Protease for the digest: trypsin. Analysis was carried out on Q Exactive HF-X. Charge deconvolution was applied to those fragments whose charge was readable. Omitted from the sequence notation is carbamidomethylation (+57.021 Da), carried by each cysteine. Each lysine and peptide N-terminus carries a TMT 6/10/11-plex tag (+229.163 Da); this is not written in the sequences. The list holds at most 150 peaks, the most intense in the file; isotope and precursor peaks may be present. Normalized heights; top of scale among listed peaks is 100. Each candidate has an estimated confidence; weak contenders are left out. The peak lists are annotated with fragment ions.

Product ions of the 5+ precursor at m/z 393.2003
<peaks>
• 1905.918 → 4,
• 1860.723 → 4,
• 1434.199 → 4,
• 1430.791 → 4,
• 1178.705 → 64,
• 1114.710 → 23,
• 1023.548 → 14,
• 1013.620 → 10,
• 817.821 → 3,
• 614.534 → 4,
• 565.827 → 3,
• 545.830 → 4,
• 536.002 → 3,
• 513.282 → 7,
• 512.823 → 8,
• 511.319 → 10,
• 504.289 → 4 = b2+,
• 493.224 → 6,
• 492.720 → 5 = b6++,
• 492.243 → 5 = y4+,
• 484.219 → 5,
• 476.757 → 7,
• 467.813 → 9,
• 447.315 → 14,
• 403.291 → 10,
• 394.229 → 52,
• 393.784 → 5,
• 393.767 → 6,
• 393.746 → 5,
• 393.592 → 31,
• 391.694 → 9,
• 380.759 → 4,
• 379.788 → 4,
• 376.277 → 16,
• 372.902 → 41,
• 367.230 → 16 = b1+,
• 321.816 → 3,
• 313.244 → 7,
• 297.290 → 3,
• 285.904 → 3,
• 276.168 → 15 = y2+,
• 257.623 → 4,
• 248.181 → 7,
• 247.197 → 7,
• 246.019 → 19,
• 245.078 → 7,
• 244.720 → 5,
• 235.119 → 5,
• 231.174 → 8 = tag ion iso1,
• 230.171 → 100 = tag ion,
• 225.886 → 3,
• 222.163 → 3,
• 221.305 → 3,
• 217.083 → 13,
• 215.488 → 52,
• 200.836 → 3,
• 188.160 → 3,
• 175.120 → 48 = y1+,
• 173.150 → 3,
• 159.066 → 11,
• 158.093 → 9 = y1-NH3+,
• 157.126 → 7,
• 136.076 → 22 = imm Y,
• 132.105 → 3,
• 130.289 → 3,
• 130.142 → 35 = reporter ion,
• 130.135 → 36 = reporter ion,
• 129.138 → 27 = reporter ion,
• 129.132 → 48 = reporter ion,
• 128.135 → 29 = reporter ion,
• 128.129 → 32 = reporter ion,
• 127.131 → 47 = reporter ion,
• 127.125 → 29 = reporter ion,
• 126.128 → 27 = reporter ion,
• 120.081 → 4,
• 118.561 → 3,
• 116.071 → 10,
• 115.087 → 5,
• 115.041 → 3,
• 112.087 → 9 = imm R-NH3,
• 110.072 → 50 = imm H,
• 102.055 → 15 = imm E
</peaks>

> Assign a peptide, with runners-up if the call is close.
HHYDSDEKSETR
Chance of being right: 99%
Not ruled out: nothing close

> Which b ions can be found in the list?
b1, b2 and b6.

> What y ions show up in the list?
y1, y2 and y4.

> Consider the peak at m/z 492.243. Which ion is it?
The peak at m/z 492.243 comes from y4+, that is, the last 4 residues (SETR), charge 1+.

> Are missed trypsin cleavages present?
1, on the C-terminal side of K8.